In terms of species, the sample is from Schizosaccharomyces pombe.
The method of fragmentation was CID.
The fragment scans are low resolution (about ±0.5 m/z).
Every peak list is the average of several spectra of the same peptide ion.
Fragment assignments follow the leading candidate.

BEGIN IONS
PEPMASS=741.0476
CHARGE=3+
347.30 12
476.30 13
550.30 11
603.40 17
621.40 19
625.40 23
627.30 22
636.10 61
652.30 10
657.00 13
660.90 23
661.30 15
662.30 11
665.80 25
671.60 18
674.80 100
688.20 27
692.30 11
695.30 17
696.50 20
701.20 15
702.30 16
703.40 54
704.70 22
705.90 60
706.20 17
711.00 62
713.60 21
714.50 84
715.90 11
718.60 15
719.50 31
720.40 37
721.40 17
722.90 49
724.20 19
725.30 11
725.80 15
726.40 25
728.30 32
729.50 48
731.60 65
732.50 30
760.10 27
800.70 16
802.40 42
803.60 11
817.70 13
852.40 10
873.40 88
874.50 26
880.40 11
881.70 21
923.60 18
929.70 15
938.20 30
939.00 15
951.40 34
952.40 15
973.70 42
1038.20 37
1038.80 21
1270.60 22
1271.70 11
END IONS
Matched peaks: y3 (347.30) | b9++ (476.30) | b6 (621.40) | b12++ (625.40) | y12++ (636.10) | b13-H2O++ (665.80) | y13++ (671.60) | b13++ (674.80) | y6 (703.40) | b7 (720.40) | b7 isotope (721.40) | b15++ (760.10) | y7 (802.40) | y7 isotope (803.60) | b16++ (817.70) | a8 (852.40) | y8 (873.40) | y8 isotope (874.50) | b8 (880.40) | b17++ (881.70) | b18++ (938.20) | b9 (951.40) | b9 isotope (952.40) | b19++ (973.70) | b20++ (1038.20) | y12 (1270.60) | y12 isotope (1271.70)
Candidate sequences:
* SHSPVLVC[Carbamidomethyl]APSNVAVDQLAEK, probability 99%
Calculated mass: 2220.1209 Da; Explained intensity: 47%; Cleavages seen: 13 of 20; From protein: ATP-dependent helicase upf1 (upf1, Q09820); Residues: 441-461